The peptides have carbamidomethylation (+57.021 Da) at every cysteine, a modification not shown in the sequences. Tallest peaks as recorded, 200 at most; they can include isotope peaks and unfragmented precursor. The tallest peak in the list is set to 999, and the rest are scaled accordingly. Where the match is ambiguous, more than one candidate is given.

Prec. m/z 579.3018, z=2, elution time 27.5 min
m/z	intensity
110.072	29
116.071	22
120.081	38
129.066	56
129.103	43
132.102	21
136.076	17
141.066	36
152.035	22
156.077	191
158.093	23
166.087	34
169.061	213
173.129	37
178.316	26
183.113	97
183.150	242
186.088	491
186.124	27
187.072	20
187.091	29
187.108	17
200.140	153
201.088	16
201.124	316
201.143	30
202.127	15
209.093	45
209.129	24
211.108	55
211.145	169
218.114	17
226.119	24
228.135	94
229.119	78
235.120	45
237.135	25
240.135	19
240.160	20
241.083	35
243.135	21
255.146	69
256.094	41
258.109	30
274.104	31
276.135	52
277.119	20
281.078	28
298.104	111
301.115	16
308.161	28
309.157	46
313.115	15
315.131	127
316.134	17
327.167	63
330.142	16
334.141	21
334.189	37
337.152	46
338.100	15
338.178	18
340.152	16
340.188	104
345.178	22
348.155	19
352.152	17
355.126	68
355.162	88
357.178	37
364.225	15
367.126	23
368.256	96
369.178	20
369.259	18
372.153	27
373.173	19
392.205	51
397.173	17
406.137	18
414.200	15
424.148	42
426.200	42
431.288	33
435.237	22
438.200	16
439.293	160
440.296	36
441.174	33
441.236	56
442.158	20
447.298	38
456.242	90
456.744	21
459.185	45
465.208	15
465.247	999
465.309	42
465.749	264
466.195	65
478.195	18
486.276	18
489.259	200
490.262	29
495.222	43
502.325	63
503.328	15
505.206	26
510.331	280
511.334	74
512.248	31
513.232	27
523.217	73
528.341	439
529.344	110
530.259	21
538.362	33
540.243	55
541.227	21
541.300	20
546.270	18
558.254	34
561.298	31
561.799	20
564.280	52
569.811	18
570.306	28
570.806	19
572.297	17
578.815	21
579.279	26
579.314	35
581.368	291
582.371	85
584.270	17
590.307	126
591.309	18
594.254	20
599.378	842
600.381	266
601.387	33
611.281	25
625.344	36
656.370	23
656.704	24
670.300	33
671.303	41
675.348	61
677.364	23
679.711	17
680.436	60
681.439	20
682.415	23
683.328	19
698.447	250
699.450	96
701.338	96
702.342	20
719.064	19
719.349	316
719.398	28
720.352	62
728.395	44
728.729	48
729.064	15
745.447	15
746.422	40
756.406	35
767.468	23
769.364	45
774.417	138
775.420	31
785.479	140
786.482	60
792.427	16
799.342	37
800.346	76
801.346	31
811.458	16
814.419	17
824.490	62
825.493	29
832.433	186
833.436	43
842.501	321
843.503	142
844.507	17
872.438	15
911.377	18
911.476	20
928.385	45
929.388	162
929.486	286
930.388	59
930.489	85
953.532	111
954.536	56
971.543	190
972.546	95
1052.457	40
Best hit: EVPLETPHVH
Conf.: 99%
Mods: none
Intensity explained: 28%
Cleavages seen: 8 of 9
Organism: Homo sapiens
Precursor neutral mass: 1156.589 Da
Fragment matches: 110.072 is immonium H, 156.077 is y1, 201.124 is a2, 202.127 is a2 13C, 211.108 is b2-H2O, 229.119 is b2, 237.135 is y2-H2O, 255.146 is y2, 308.161 is b3-H2O, 334.189 is int. PHV, 340.188 is int. PLE, 392.205 is y3, 435.237 is int. TPHV, 441.236 is int. PLET, 456.242 is y8-H2O++, 456.744 is y8-H2O++ 13C, 465.208 is int. ETPH, 465.247 is y8++, 465.749 is y8++ 13C, 489.259 is y4, 490.262 is y4 13C, 572.297 is y5-H2O, 590.307 is y5, 591.309 is y5 13C, 675.348 is int. PLETPH, 701.338 is y6-H2O, 702.342 is y6-H2O 13C, 719.349 is y6, 720.352 is y6 13C, 814.419 is y7-H2O, 832.433 is y7, 833.436 is y7 13C, 911.476 is y8-H2O, 929.486 is y8, 930.489 is y8 13C

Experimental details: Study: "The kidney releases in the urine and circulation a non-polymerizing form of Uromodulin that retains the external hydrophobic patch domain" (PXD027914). The sample derives from Homo sapiens. Sample conditions: method: Orbitrap Fusion Lumos, chymotrypsin digest, EThcD. Protein digestion was performed with chymotrypsin. Which fragmentation method? HCD.